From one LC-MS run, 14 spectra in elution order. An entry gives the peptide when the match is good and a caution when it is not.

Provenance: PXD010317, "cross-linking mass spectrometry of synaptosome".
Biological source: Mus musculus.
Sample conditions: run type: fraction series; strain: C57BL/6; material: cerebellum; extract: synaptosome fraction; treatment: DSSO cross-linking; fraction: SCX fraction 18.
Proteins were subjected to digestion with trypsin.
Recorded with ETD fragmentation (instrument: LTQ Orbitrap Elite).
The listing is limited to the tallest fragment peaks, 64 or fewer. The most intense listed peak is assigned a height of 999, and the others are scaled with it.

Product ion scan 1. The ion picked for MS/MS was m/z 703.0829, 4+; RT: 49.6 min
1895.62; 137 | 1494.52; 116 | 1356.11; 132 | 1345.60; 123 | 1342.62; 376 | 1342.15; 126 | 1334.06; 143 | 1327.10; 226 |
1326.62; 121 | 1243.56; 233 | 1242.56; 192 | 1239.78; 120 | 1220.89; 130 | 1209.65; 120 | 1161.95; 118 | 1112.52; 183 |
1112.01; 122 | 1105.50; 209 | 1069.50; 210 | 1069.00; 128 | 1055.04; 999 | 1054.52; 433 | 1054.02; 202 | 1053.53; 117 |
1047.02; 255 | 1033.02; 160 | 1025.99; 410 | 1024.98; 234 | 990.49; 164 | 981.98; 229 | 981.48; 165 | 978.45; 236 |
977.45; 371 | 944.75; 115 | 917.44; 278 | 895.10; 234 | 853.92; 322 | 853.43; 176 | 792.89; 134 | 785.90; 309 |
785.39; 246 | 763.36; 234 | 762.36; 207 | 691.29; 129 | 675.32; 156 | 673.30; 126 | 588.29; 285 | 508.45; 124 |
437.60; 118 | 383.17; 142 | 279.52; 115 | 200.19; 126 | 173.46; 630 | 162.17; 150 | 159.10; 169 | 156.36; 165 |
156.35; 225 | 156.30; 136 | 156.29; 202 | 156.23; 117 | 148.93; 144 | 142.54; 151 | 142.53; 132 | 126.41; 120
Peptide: (pyro)-QQPPHSSSQQHSETQGPEFSRPPPR - probable, 90%
Explained intensity: 25%; Protein: Ubiquinone biosynthesis protein COQ9, mitochondrial (Coq9, Q8K1Z0); Stretches of unproven order: Q1-H5, S12-P24
Explained peaks: 159.10: z(1) | 853.43: z(15)^2 | 917.44: z(16)^2 | 981.48: z(17)^2 | 1024.98: z(18)^2 | 1112.01: z(20)^2 | 588.29: c(5) | 675.32: c(6) | 762.36: c(7) | 977.45: c(9) | 1105.50: c(10) | 1242.56: c(11) | 1326.62: c(24)^2 | 981.98: z(17)^2 13C | 1112.52: z(20)^2 13C | 1243.56: c(11) 13C

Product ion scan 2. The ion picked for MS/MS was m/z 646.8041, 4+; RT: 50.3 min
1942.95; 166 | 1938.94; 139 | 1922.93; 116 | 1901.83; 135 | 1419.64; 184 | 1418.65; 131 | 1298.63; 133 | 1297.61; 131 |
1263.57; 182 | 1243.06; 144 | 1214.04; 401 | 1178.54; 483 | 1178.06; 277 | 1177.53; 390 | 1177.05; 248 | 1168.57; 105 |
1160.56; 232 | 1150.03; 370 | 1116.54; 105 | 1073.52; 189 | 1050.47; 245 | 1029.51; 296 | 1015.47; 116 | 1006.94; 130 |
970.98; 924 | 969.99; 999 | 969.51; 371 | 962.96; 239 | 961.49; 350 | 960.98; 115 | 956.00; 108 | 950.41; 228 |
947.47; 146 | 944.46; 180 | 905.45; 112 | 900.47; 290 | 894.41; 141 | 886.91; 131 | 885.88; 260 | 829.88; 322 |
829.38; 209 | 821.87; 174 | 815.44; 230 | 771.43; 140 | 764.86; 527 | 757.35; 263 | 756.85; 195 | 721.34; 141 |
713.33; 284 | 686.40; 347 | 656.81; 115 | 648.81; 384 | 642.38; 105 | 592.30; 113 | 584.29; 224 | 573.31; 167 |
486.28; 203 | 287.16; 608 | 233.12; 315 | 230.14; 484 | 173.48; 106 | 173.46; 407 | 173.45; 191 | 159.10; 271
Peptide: SQRPSLEEESEEEPGEGGTRPGAR - confident, 99%
Explained intensity: 49%; Protein: Protein phosphatase 1 regulatory subunit 3E (Ppp1r3e, Q8BRJ4); Stretches of unproven order: S1-Q2, R3-P4, E13-P21
Explained peaks: 771.43: y(8) | 900.47: y(9) | 159.10: z(1) | 230.14: z(2) | 287.16: z(3) | 584.29: z(12)^2 | 648.81: z(13)^2 | 713.33: z(14)^2 | 756.85: z(15)^2 | 885.88: z(17)^2 | 950.41: z(18)^2 | 1006.94: z(19)^2 | 1050.47: z(20)^2 | 1177.05: z(22)^2 | 233.12: c(2) | 486.28: c(4) | 573.31: c(5) | 686.40: c(6) | 815.44: c(7) | 1073.52: c(9) | 1160.56: c(10) | 1418.65: c(12) | 1150.03: c(21)^2 | 1178.54: c(22)^2 | 1214.04: c(23)^2 | 1168.57: z(12)+H | 1297.61: z(13)+H | 757.35: z(15)^2 13C | 1298.63: z(13)+H 13C | 1419.64: c(12) 13C

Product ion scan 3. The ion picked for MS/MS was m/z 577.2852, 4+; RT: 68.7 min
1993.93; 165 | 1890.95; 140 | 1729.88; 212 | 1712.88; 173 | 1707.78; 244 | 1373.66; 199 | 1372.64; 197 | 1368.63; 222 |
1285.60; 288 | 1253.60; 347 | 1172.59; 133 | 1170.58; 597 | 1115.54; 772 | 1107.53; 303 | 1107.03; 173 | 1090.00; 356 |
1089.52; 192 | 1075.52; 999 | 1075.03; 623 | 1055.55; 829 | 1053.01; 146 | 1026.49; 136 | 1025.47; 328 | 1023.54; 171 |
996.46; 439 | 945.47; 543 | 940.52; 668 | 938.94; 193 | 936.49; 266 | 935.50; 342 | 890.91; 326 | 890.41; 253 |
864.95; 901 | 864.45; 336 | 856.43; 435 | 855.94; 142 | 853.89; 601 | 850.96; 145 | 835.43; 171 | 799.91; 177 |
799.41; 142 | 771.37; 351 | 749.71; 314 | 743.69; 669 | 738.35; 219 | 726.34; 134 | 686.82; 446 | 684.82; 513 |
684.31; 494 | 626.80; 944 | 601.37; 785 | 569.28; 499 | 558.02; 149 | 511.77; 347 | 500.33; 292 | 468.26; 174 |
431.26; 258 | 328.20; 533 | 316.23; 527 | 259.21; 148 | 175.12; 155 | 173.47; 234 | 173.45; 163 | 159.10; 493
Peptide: IKGDIGQPNDDDSAPLVHC(cam)VR - confident, 99%
Explained intensity: 57%; Protein: Huntingtin (Htt, P42859); Stretches of unproven order: I5-G6, Q7-N9, A14-H18, C19-V20
Explained peaks: 175.12: y(1) | 159.10: z(1) | 935.50: z(8) | 468.26: z(8)^2 | 511.77: z(9)^2 | 569.28: z(10)^2 | 626.80: z(11)^2 | 684.31: z(12)^2 | 853.89: z(15)^2 | 938.94: z(17)^2 | 996.46: z(18)^2 | 726.34: z(20)^3 | 259.21: c(2) | 316.23: c(3) | 431.26: c(4) | 601.37: c(6) | 940.52: c(9) | 1055.55: c(10) | 1170.58: c(11) | 1285.60: c(12) | 1372.64: c(13) | 686.82: c(13)^2 | 945.47: c(18)^2 | 1075.03: c(20)^2 | 1023.54: z(9)+H | 1253.60: z(11)+H | 1707.78: z(15)+H | 684.82: z(12)^2 13C | 1075.52: c(20)^2 13C

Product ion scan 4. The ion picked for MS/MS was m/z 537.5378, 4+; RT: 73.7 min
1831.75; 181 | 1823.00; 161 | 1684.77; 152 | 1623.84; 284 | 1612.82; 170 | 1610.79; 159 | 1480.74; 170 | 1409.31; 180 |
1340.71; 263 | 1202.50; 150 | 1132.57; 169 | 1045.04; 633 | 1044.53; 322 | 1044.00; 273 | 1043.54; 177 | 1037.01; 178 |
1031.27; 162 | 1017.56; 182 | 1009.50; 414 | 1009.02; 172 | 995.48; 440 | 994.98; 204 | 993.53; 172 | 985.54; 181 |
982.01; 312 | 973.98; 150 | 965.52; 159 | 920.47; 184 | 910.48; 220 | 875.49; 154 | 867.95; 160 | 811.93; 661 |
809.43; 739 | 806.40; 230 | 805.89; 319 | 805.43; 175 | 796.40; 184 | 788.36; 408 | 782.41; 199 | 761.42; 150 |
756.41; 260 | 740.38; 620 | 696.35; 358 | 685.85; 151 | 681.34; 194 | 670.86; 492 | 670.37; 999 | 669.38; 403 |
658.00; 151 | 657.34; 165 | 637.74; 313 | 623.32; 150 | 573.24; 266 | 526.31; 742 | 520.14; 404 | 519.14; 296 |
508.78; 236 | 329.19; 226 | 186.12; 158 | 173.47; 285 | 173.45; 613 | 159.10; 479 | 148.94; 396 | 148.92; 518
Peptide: APSPREPGEPPLFSRPSTPK - probable, 90%
Explained intensity: 32%; Protein: Striated muscle-specific serine/threonine-protein kinase (Speg, Q62407); Stretches of unproven order: A1-P2, S3-R5, E6-G8, E9-P11, L12-F13, R15-S17, T18-K20
Explained peaks: 329.19: z(3) | 669.38: z(6) | 756.41: z(7) | 508.78: z(9)^2 | 670.37: z(12)^2 | 811.93: z(15)^2 | 982.01: z(18)^2 | 186.12: c(2) | 526.31: c(5) | 809.43: c(8) | 1132.57: c(11) | 740.38: c(14)^2 | 910.48: c(17)^2 | 1623.84: z(15)+H

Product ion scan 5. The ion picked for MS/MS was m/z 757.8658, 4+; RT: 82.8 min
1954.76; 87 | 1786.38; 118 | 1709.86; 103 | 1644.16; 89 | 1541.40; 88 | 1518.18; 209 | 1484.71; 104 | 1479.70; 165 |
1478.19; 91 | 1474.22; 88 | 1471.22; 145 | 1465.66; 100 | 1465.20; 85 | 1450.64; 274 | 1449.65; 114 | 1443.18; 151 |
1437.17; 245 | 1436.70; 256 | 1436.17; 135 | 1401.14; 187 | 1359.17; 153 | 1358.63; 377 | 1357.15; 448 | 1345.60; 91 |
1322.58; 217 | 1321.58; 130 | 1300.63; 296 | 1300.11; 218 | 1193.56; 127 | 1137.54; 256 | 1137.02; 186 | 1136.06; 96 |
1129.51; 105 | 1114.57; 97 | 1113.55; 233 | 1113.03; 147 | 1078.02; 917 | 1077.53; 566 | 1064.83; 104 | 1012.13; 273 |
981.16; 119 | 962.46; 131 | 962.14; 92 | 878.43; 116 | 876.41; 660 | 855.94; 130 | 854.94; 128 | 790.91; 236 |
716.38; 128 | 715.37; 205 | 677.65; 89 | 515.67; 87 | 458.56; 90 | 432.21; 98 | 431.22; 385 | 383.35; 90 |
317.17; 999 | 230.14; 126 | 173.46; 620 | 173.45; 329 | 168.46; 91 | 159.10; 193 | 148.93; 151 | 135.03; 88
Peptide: ETQQWYTETHQVPTPRPGAC(cam)ITNSAR - probable, 90%
Explained intensity: 34%; Protein: Semaphorin-4B (Sema4b, Q62179); Stretches of unproven order: E1-H10, V12-G18, C20-T22
Explained peaks: 159.10: z(1) | 230.14: z(2) | 317.17: z(3) | 431.22: z(4) | 876.41: z(8) | 790.91: z(15)^2 | 854.94: z(16)^2 | 1321.58: c(10) | 1449.65: c(11) | 1077.53: c(18)^2 | 1113.03: c(19)^2 | 1300.11: c(22)^2 | 1357.15: c(23)^2 | 1436.17: c(25)^2

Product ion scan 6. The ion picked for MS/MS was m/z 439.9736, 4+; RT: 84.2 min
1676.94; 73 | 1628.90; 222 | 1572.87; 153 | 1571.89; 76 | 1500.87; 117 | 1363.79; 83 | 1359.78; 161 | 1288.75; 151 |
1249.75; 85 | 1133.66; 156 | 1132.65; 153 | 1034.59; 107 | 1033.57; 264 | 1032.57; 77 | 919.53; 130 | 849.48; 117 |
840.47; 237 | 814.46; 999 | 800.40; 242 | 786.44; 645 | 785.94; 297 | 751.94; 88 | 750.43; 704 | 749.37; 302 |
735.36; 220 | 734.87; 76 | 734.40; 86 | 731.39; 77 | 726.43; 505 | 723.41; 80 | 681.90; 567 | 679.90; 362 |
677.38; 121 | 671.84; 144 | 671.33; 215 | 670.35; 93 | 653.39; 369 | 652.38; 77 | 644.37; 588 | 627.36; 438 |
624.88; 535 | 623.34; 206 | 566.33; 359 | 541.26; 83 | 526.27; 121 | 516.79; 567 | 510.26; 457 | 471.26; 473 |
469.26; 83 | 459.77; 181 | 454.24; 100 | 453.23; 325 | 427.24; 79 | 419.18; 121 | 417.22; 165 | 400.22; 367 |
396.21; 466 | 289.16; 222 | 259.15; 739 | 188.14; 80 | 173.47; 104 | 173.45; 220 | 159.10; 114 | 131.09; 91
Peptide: DFEEMRKAGIFQSAK - probable, 90%
Explained intensity: 8%; Protein: Cytochrome c oxidase subunit 6C (Cox6c, Q9CPQ1); Stretches of unproven order: D1-A8, I10-F11, S13-A14
Explained peaks: 131.09: z(1) | 289.16: z(3) | 417.22: z(4) | 677.38: z(6) | 734.40: z(7) | 541.26: c(9)^2 | 671.33: c(11)^2 | 735.36: c(12)^2

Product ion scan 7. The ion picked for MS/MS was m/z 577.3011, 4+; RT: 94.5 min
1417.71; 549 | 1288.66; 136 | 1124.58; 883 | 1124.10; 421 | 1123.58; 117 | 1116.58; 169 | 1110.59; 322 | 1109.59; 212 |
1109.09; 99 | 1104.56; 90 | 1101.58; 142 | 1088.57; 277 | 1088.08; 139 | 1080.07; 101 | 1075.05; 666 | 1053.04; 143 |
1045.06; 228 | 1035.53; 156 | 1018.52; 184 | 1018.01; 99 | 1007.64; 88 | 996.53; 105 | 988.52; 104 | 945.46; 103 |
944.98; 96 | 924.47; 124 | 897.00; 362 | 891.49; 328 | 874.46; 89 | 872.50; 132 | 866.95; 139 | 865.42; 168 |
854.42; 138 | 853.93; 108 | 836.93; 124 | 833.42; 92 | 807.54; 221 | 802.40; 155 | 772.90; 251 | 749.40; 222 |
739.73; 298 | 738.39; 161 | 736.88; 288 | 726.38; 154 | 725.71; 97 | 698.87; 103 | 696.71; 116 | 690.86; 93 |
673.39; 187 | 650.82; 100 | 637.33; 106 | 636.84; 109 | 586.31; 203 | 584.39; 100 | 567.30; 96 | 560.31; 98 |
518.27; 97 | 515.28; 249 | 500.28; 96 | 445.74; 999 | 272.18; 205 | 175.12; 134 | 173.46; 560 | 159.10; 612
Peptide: DSIVQLC(cam)TTRPERPM(ox)AFLR - confident, 99%
Explained intensity: 41%; Protein: cAMP-dependent protein kinase type I-alpha regulatory subunit (Prkar1a, Q9DBC7); Stretches of unproven order: I3-Q5, R13-P14, M15-A16
Explained peaks: 175.12: y(1) | 159.10: z(1) | 272.18: z(2) | 637.33: z(5) | 445.74: z(7)^2 | 1116.58: z(9) | 636.84: z(10)^2 | 874.46: z(14)^2 | 696.71: z(17)^3 | 1088.08: z(18)^2 | 725.71: z(18)^3 | 560.31: c(5) | 673.39: c(6) | 833.42: c(7) | 1035.53: c(9) | 1288.66: c(11) | 1417.71: c(12) | 944.98: c(16)^2 | 1018.52: c(17)^2 | 1075.05: c(18)^2 | 891.49: z(7)+H | 1088.57: z(18)^2 13C

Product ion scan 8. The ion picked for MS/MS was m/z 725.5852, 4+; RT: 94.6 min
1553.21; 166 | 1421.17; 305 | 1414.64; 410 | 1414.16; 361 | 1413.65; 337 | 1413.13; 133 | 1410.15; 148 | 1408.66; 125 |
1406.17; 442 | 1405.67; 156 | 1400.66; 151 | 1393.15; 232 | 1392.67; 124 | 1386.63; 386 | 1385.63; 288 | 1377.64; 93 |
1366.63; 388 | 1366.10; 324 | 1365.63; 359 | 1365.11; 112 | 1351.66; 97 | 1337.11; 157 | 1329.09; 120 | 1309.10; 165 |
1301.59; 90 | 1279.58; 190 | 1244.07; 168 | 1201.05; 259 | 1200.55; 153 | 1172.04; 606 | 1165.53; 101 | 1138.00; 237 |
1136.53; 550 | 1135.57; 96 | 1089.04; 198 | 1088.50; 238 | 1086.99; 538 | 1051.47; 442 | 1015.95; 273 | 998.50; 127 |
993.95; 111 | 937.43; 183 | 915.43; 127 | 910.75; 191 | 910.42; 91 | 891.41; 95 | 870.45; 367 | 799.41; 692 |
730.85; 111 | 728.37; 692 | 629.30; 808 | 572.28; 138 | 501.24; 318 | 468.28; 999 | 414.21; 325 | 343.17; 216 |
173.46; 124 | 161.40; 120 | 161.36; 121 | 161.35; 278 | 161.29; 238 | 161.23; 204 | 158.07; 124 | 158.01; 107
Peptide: GPNGASAGVAAQHSQC(cam)FAAWYGHC(cam)PGLK - confident, 99%
Explained intensity: 49%; Protein: Pyruvate dehydrogenase E1 component subunit beta, mitochondrial (Pdhb, Q9D051); Stretches of unproven order: N3-G4, S14-W20, Y21-H23, C24-G26
Explained peaks: 915.43: z(8) | 1015.95: z(17)^2 | 1051.47: z(18)^2 | 1086.99: z(19)^2 | 1136.53: z(20)^2 | 1200.55: z(22)^2 | 1244.07: z(23)^2 | 1279.58: z(24)^2 | 1365.11: z(26)^2 | 910.42: z(26)^3 | 1413.65: z(27)^2 | 343.17: c(4) | 414.21: c(5) | 501.24: c(6) | 572.28: c(7) | 629.30: c(8) | 728.37: c(9) | 799.41: c(10) | 870.45: c(11) | 998.50: c(12) | 1135.57: c(13) | 1172.04: c(23)^2 | 1329.09: c(26)^2 | 1385.63: c(27)^2 | 910.75: z(26)^3 13C | 1201.05: z(22)^2 13C

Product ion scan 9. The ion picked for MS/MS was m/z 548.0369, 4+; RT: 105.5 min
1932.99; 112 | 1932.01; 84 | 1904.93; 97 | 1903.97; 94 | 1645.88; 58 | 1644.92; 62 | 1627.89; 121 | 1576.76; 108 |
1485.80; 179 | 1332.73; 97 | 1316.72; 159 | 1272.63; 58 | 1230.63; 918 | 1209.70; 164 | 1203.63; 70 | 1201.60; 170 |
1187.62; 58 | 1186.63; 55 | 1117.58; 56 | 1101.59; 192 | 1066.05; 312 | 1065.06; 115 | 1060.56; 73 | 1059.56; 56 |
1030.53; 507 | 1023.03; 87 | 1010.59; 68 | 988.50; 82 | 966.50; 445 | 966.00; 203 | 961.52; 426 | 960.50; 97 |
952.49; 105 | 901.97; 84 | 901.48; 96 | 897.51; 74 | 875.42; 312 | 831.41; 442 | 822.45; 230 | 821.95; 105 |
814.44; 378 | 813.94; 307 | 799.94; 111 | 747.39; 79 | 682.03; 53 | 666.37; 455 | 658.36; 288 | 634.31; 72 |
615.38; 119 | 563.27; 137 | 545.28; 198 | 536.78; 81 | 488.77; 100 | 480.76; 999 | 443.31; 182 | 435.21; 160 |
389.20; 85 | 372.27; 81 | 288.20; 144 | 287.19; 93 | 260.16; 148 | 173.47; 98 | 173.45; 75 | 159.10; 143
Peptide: EIEENSRLLENMTEVVRK - confident, 99%
Explained intensity: 51%; Protein: Pyridoxal-dependent decarboxylase domain-containing protein 1 (Pdxdc1, Q99K01); Stretches of unproven order: E4-R7, N11-T13, E14-V16
Explained peaks: 287.19: z(2) | 960.50: z(8) | 480.76: z(8)^2 | 545.28: z(9)^2 | 658.36: z(11)^2 | 901.48: z(15)^2 | 966.00: z(16)^2 | 682.03: z(17)^3 | 260.16: c(2) | 389.20: c(3) | 875.42: c(7) | 988.50: c(8) | 1101.59: c(9) | 1230.63: c(10) | 1576.76: c(13) | 1903.97: c(16) | 952.49: c(16)^2 | 1030.53: c(17)^2 | 288.20: z(2)+H | 615.38: z(5)+H | 961.52: z(8)+H | 1316.72: z(11)+H | 966.50: z(16)^2 13C

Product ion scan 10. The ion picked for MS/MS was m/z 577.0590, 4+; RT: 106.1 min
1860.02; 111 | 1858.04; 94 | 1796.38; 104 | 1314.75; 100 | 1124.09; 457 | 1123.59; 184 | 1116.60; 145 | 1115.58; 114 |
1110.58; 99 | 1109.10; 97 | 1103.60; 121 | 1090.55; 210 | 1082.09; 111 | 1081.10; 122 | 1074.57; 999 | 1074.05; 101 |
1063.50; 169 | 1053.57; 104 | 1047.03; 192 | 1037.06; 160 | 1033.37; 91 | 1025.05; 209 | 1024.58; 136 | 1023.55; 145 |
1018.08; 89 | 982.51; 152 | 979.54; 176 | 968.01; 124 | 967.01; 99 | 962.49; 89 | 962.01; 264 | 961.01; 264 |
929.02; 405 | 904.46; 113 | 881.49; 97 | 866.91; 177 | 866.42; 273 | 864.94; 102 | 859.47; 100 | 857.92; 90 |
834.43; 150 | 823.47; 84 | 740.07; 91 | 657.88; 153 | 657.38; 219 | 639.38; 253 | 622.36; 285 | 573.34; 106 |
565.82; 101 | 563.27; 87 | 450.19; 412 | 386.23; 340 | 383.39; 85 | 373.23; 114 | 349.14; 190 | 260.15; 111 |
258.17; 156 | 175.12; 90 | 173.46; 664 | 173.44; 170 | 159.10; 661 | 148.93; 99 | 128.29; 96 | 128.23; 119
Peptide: ESDTLVLQC(cam)LVTGHPRPQVR - confident, 99%
Explained intensity: 43%; Protein: MAM domain-containing glycosylphosphatidylinositol anchor protein 1 (Mdga1, Q0PMG2); Stretches of unproven order: E1-S2, V6-C9, V11-P15, R16-P17
Explained peaks: 175.12: y(1) | 159.10: z(1) | 258.17: z(2) | 386.23: z(3) | 639.38: z(5) | 565.82: z(10)^2 | 622.36: z(11)^2 | 929.02: z(16)^2 | 979.54: z(17)^2 | 1037.06: z(18)^2 | 349.14: c(3) | 450.19: c(4) | 563.27: c(5) | 1063.50: c(9) | 834.43: c(15)^2 | 961.01: c(17)^2 | 1025.05: c(18)^2 | 1074.57: c(19)^2

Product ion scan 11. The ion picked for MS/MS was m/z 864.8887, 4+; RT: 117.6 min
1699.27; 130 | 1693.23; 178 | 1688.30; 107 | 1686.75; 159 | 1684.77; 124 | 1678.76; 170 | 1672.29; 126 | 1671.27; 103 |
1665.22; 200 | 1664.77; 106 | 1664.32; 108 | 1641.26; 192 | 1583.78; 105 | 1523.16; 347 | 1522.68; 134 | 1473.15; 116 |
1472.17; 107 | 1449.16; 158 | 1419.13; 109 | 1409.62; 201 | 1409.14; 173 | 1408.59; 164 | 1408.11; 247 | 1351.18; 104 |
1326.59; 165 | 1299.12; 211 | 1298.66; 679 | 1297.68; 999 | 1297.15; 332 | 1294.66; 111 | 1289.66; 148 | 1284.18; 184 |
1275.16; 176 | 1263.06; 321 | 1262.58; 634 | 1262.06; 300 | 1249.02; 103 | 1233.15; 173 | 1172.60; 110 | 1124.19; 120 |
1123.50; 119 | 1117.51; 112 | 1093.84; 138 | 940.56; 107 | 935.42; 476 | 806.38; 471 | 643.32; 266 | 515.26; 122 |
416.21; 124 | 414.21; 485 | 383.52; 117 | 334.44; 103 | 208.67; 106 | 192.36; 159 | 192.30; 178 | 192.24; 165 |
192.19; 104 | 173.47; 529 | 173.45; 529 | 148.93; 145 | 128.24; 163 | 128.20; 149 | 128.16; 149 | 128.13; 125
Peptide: AC(cam)LNSTYEYIFNNC(cam)HELYGREYQTDPAK - possible, 60%
Explained peaks: 414.21: z(4) | 515.26: z(5) | 643.32: z(6) | 806.38: z(7) | 935.42: z(8) | 383.52: z(10)^3 | 1262.06: c(20)^2 | 1326.59: c(21)^2 | 1408.11: c(22)^2 | 1472.17: c(23)^2 | 1522.68: c(24)^2

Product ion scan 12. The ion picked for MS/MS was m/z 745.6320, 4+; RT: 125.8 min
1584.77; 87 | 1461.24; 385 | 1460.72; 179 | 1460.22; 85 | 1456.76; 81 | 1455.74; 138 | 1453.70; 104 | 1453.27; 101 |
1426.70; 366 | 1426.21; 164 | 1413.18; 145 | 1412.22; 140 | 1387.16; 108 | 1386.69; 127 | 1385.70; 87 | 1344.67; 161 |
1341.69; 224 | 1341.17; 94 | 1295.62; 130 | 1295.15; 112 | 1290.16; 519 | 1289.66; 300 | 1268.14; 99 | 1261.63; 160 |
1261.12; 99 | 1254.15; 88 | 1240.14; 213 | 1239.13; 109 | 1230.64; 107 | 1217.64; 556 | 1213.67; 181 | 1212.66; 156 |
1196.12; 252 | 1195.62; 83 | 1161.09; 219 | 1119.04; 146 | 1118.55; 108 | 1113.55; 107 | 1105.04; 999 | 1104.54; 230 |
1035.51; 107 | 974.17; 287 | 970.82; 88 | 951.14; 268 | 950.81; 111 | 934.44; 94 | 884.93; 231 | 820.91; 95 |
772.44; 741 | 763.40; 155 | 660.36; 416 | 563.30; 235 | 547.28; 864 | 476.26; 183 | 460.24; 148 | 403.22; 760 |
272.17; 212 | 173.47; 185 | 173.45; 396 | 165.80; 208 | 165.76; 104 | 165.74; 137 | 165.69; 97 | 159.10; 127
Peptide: LYVELHRGEEPGQDQDPVQLLSGFPR - probable, 90%
Explained intensity: 56%; Protein: UBX domain-containing protein 1 (Ubxn1, Q922Y1); Stretches of unproven order: Y2-H6, R7-Q13, D16-Q19, F24-P25
Explained peaks: 272.17: y(2) | 476.26: y(4) | 563.30: y(5) | 159.10: z(1) | 403.22: z(3) | 460.24: z(4) | 547.28: z(5) | 660.36: z(6) | 1212.66: z(11) | 1455.74: z(13) | 1105.04: z(20)^2 | 950.81: z(25)^3 | 772.44: c(6) | 763.40: c(13)^2 | 820.91: c(14)^2 | 884.93: c(15)^2 | 1104.54: c(19)^2 | 1161.09: c(20)^2 | 1217.64: c(21)^2 | 1289.66: c(23)^2 | 1213.67: z(11)+H | 951.14: z(25)^3 13C | 1290.16: c(23)^2 13C

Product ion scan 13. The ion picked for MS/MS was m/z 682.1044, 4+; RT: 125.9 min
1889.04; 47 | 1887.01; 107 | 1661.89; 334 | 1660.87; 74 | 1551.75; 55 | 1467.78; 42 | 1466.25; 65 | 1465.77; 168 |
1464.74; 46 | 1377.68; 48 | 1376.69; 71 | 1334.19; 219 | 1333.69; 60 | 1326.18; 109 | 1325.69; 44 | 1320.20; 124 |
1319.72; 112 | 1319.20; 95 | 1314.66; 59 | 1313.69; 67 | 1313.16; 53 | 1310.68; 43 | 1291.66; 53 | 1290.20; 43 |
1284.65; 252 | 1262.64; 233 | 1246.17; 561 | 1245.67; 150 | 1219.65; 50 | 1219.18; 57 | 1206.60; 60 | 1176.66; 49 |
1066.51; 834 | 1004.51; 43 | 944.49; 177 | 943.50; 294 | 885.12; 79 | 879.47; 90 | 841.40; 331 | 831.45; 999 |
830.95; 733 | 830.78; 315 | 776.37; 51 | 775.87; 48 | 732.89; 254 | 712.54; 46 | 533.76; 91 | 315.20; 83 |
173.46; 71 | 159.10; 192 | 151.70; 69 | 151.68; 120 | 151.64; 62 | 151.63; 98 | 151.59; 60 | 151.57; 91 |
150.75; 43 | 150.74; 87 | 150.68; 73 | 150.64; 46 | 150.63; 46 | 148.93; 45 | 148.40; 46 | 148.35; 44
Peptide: EC(cam)PSRPPQPVPNSSSLLGSLFGSRR - probable, 90%
Explained intensity: 59%; Protein: IQ motif and Sec7 domain 1 (Iqsec1, E9PUA3); Stretches of unproven order: E1-P7, V10-P11, S15-S19, L20-S23
Explained peaks: 159.10: z(1) | 315.20: z(2) | 1176.66: z(11) | 732.89: z(14)^2 | 1660.87: z(16) | 830.95: z(16)^2 | 879.47: z(17)^2 | 943.50: z(18)^2 | 841.40: c(7) | 1066.51: c(9) | 533.76: c(9)^2 | 1262.64: c(11) | 1376.69: c(12) | 775.87: c(14)^2 | 1004.51: c(19)^2 | 1206.60: c(23)^2 | 1284.65: c(24)^2 | 1465.77: z(14)+H | 1661.89: z(16)+H | 1887.01: z(18)+H | 776.37: c(14)^2 13C | 831.45: z(16)^2 13C

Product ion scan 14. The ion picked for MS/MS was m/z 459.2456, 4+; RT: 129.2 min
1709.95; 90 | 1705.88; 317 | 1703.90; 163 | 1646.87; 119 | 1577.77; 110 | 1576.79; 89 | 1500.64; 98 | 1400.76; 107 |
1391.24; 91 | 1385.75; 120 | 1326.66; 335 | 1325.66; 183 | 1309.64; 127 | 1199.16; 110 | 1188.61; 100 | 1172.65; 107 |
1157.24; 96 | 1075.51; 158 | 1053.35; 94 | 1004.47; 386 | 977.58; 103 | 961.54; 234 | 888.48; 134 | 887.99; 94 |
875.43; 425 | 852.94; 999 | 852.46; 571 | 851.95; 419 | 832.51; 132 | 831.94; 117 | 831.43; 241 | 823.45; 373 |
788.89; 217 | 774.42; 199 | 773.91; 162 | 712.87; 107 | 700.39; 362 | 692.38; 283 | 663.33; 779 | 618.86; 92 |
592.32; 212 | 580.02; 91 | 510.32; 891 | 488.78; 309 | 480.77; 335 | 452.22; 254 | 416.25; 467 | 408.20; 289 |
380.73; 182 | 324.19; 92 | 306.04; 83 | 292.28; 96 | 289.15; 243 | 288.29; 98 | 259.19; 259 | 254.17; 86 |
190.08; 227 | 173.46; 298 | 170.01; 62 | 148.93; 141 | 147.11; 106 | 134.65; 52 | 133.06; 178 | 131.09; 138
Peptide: DGVYFLYEALHGPPKK - confident, 99%
Explained intensity: 64%; Protein: Adenylosuccinate synthetase isozyme 2 (Adss2, P46664); Stretches of unproven order: L6-Y7, G12-P14
Explained peaks: 147.11: y(1) | 131.09: z(1) | 259.19: z(2) | 510.32: z(5) | 324.19: z(6)^2 | 380.73: z(7)^2 | 416.25: z(8)^2 | 480.77: z(9)^2 | 618.86: z(11)^2 | 692.38: z(12)^2 | 773.91: z(13)^2 | 823.45: z(14)^2 | 851.95: z(15)^2 | 133.06: c(1) | 190.08: c(2) | 289.15: c(3) | 452.22: c(4) | 875.43: c(7) | 1004.47: c(8) | 1075.51: c(9) | 1188.61: c(10) | 1325.66: c(11) | 663.33: c(11)^2 | 1576.79: c(14) | 788.89: c(14)^2 | 852.94: c(15)^2 | 832.51: z(8)+H | 961.54: z(9)+H | 774.42: z(13)^2 13C | 852.46: z(15)^2 13C